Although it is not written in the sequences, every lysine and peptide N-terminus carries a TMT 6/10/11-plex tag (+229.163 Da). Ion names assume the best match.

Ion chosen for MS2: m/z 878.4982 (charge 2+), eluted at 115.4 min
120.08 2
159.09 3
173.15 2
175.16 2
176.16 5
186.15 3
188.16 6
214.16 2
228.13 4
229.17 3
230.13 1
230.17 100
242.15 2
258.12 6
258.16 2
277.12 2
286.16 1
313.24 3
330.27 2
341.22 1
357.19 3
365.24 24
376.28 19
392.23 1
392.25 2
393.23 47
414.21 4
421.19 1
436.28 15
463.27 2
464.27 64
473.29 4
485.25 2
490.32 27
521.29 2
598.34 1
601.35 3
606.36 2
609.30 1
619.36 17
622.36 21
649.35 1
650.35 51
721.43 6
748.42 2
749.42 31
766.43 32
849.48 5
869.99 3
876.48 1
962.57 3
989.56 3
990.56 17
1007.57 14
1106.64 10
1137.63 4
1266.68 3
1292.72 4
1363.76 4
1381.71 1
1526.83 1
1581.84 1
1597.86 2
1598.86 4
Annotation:
- 376.28: y(1)
- 490.32: y(2)
- 619.36: y(3)
- 766.43: y(4)
- 1007.57: y(6)
- 1106.64: y(7)
- 1292.72: y(8)
- 1363.76: y(9)
- 393.23: b(1)
- 464.27: b(2)
- 650.35: b(3)
- 749.42: b(4)
- 990.56: b(6)
- 1137.63: b(7)
- 1266.68: b(8)
- 473.29: y(2)-NH3
- 601.35: y(3)-H2O
- 748.42: y(4)-H2O
- 989.56: y(6)-H2O
- 365.24: a(1)
- 436.28: a(2)
- 622.36: a(3)
- 721.43: a(4)
- 962.57: a(6)
- 869.99: parent-NH3++
- 214.16: internal QI-CO
- 228.13: internal VQ
- 230.13: internal AW-CO
- 242.15: internal QI
- 258.12: internal AW
- 258.16: internal WV-CO
- 277.12: internal FE
- 286.16: internal WV
- 341.22: internal VQI
- 357.19: internal AWV
- 414.21: internal WVQ
- 485.25: internal AWVQ
- 120.08: immonium F
- 159.09: immonium W
- 230.17: whole tag
Best candidate: YAWVQIFENK (0.99)
Molecular formula: C79[13C]8H128N16[15N]2O20
Calculated monoisotopic mass: 1754.9761 Da
Precursor mass error: +3.3 ppm
Backbone bonds with an ion: 8 of 9
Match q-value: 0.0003
From protein: Probable galactose-1-phosphate uridylyltransferase (Galt, Q9VMA2)
Position in protein: 144-153

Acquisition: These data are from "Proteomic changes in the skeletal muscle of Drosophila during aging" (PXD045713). Sample source (organism): Drosophila melanogaster. The sample: run type: fraction series; strain: w1118; material: thorax (skeletal muscle), male; mixed conditions: age 1 week and 8 weeks; fraction: 15. The peptides result from digestion with trypsin. For these measurements the instrument was Orbitrap Fusion and fragmentation was done by HCD.